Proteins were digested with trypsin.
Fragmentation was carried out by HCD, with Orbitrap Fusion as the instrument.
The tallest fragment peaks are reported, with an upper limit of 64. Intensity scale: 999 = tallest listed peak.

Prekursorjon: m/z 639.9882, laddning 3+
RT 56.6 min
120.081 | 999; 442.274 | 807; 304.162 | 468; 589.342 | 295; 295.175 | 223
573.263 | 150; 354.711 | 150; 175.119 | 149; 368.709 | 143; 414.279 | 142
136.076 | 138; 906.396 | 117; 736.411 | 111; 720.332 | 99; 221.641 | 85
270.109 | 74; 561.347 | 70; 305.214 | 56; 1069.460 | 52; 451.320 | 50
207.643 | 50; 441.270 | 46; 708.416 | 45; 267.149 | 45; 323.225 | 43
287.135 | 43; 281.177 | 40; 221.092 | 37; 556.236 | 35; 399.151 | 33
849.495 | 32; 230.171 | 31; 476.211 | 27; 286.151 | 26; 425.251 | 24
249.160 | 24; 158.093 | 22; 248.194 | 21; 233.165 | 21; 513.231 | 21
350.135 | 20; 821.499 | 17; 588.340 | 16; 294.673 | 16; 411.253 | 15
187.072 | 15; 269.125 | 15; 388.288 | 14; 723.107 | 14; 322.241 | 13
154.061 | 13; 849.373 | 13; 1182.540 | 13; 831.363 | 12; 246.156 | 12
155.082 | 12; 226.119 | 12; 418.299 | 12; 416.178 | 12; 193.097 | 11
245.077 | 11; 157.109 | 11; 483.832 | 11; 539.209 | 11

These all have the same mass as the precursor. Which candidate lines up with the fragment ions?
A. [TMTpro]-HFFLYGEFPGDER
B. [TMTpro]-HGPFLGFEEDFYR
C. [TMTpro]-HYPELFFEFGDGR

A - [TMTpro]-HFFLYGEFPGDER.

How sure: 99%
Peak identities: 175.12: y1, 304.16: y2, 476.21: y4, 573.26: y5, 287.14: y5++, 720.33: y6, 849.37: y7, 906.40: y8, 1069.46: y9, 1182.54: y10, 442.27: b1, 221.64: b1++, 589.34: b2, 295.18: b2++, 736.41: b3, 368.71: b3++, 849.50: b4, 425.25: b4++, 157.11: y1-H2O, 158.09: y1-NH3, 286.15: y2-H2O, 556.24: y5-NH3, 831.36: y7-H2O, 414.28: a1, 561.35: a2, 708.42: a3, 821.50: a4, 155.08: internal PG, 187.07: internal GE, 193.10: internal YG-CO, 221.09: internal YG, 245.08: internal DE, 270.11: internal PGD, 350.14: internal YGE, 399.15: internal PGDE, 120.08: immonium F, 136.08: immonium Y, 305.21: cleaved tag